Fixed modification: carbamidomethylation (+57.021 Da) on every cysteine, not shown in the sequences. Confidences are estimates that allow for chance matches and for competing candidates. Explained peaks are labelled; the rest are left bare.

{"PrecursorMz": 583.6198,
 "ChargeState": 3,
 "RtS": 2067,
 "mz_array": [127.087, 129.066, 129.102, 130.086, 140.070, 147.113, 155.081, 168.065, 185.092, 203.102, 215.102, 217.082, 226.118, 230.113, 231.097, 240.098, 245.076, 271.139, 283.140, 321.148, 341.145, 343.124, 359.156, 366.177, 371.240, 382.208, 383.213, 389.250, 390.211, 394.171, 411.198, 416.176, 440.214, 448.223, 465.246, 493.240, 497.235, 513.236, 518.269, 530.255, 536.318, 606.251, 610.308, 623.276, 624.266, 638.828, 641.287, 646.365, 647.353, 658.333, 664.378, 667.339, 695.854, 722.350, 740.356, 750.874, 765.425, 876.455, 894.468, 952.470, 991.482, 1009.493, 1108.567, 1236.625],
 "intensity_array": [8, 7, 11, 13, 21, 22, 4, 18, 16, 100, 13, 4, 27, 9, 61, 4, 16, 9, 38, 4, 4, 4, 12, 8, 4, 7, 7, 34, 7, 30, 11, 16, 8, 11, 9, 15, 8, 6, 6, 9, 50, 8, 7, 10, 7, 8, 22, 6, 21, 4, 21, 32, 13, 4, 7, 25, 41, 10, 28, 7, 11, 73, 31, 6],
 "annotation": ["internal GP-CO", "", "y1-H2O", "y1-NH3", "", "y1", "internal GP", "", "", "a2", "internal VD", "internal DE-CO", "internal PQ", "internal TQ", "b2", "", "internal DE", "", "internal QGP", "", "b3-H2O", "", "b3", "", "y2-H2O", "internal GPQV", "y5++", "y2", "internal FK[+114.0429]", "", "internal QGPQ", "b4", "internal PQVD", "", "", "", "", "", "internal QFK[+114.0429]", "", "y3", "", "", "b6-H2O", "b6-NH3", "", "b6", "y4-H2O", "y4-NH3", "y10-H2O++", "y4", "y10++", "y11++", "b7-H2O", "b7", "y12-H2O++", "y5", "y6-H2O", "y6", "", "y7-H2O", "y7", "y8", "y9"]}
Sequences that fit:
- TEQGPQVDETQFK[+114.0429]K (99%)
Formula: C74H117N21O28 | Precursor mass error: -0.1 ppm | Share of listed intensity explained: 81% | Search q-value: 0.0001 | Protein match: Aldehyde dehydrogenase, mitochondrial (Aldh2, P47738) | Residues: 358-371 | Organism: Mus musculus | Measured neutral mass: 1747.838 Da

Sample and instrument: Organism: Mus musculus. Experimental condition: material: macrophages; treatment: vehicle (PBS); extract: K-ε-GG ubiquitin remnant peptide enrichment. Digestion: trypsin. Instrument: Q Exactive (fragmentation by HCD).